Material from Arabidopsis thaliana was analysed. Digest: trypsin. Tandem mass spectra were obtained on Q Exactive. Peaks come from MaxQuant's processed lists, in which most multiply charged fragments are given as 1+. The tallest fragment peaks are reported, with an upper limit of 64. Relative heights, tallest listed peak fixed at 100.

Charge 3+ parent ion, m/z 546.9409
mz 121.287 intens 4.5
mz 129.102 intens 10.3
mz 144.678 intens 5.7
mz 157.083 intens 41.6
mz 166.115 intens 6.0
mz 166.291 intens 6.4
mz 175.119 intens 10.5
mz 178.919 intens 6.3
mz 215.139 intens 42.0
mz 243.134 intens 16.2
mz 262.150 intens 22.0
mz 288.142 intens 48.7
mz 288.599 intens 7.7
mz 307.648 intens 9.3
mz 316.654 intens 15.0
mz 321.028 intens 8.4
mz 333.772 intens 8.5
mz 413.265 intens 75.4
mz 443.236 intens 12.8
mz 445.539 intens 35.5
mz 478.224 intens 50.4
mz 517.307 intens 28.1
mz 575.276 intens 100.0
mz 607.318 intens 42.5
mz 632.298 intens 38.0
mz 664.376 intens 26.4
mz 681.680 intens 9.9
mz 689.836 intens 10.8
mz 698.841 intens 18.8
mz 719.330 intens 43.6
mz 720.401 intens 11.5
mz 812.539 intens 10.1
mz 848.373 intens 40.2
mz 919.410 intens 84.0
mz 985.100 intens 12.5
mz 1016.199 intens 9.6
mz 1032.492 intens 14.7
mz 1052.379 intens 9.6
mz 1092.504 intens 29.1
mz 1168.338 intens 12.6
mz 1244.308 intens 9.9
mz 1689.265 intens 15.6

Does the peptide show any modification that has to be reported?
No, there is none to report.

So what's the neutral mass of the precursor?
1637.801 Da, from (m/z − 1.00728) × 3.

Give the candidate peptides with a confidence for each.
LENIHIAESGPSESR - confident, 99%

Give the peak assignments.
175.12 = y(1), 215.14 = a(2), 243.13 = b(2), 262.15 = y(2), 288.14 = y(5)++, 307.65 = y(6)-H2O++, 316.65 = y(6)++, 478.22 = y(4), 575.28 = y(5), 607.32 = b(5), 632.30 = y(6), 689.84 = y(13)-H2O++, 698.84 = y(13)++, 719.33 = y(7), 720.40 = b(6), 848.37 = y(8), 919.41 = y(9), 1032.49 = y(10)